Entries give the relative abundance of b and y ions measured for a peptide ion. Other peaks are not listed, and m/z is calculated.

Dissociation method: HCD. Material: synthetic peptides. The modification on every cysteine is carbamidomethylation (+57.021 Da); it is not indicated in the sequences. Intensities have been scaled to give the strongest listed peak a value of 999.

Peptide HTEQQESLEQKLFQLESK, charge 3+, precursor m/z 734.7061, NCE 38
• 147.113 [329] "y1"
• 234.145 [999] "y2"
• 239.114 [712] "b2"
• 248.611 [22] "b4++"
• 312.640 [69] "b5++"
• 363.187 [242] "y3"
• 368.156 [274] "b3"
• 377.162 [96] "b6++"
• 420.678 [96] "b7++"
• 476.271 [370] "y4"
• 496.215 [372] "b4"
• 496.792 [39] "y8++"
• 604.330 [202] "y5"
• 624.274 [392] "b5"
• 726.360 [94] "b12++"
• 751.398 [473] "y6"
• 753.316 [291] "b6"
• 799.894 [12] "b13++"
• 840.348 [273] "b7"
• 864.483 [372] "y7"
• 953.432 [178] "b8"
• 992.578 [181] "y8"
• 1082.475 [216] "b9"
• 1120.636 [63] "y9"
• 1210.533 [138] "b10"
• 1249.679 [79] "y10"
• 1362.763 [13] "y11"
• 1449.795 [30] "y12"

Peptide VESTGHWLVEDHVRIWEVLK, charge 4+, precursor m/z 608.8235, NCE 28
• 147.113 [91] "y1"
• 229.118 [304] "b2"
• 260.197 [58] "y2"
• 316.150 [16] "b3"
• 590.353 [120] "y9++"
• 647.867 [23] "y10++"
• 653.691 [26] "y15+++"
• 672.699 [55] "y16+++"
• 706.381 [79] "y17+++"
• 712.388 [28] "y11++"
• 735.392 [999] "y18+++"
• 761.922 [89] "y12++"
• 778.406 [376] "y19+++"
• 818.464 [108] "y13++"
• 910.442 [21] "b8"
• 911.504 [89] "y14++"
• 1037.511 [26] "b17++"

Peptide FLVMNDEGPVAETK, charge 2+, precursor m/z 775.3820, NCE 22
• 147.113 [53] "y1"
• 248.160 [231] "y2"
• 261.160 [999] "b2"
• 360.228 [650] "b3"
• 377.203 [179] "y3"
• 448.240 [318] "y4"
• 491.269 [110] "b4"
• 530.251 [48] "y10++"
• 547.309 [10] "y5"
• 595.772 [150] "y11++"
• 605.312 [71] "b5"
• 644.361 [143] "y6"
• 645.306 [655] "y12++"
• 701.383 [380] "y7"
• 701.848 [75] "y13++"
• 720.339 [97] "b6"
• 830.425 [246] "y8"
• 849.381 [66] "b7"
• 906.403 [34] "b8"
• 945.452 [260] "y9"
• 1003.455 [7] "b9"
• 1059.495 [637] "y10"
• 1102.524 [92] "b10"
• 1173.561 [78] "b11"
• 1190.536 [827] "y11"
• 1289.604 [402] "y12"
• 1302.604 [66] "b12"
• 1402.688 [7] "y13"
• 1403.651 [21] "b13"

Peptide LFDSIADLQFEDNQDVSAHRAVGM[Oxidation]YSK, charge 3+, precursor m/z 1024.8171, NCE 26
• 234.145 [11] "y2"
• 261.160 [240] "b2"
• 376.187 [242] "b3"
• 397.208 [14] "y3"
• 463.219 [290] "b4"
• 532.769 [21] "y9++"
• 568.287 [16] "y10++"
• 576.303 [109] "b5"
• 601.265 [65] "y5"
• 611.803 [72] "y11++"
• 647.340 [44] "b6"
• 661.338 [51] "y12++"
• 700.333 [14] "y6"
• 718.851 [38] "y13++"
• 762.367 [142] "b7"
• 771.371 [29] "y7"
• 782.880 [28] "y14++"
• 839.902 [134] "y15++"
• 875.451 [66] "b8"
• 897.415 [151] "y16++"
• 961.937 [197] "y17++"
• 1035.471 [470] "y18++"
• 1064.531 [31] "y9"
• 1099.500 [377] "y19++"
• 1156.042 [327] "y20++"
• 1213.556 [505] "y21++"
• 1222.600 [31] "y11"
• 1249.074 [999] "y22++"
• 1305.616 [159] "y23++"
• 1321.668 [41] "y12"
• 1349.132 [106] "y24++"
• 1406.646 [263] "y25++"
• 1480.180 [27] "y26++"

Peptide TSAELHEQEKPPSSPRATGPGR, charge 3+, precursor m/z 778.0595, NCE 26
• 389.167 [127] "b4"
• 502.251 [68] "b5"
• 590.315 [999] "y12++"
• 639.310 [243] "b6"
• 654.363 [318] "y13++"
• 718.884 [159] "y14++"
• 768.352 [154] "b7"
• 782.913 [379] "y15++"
• 847.434 [498] "y16++"
• 896.411 [86] "b8"
• 915.964 [590] "y17++"
• 1025.453 [104] "b9"
• 1153.548 [259] "b10"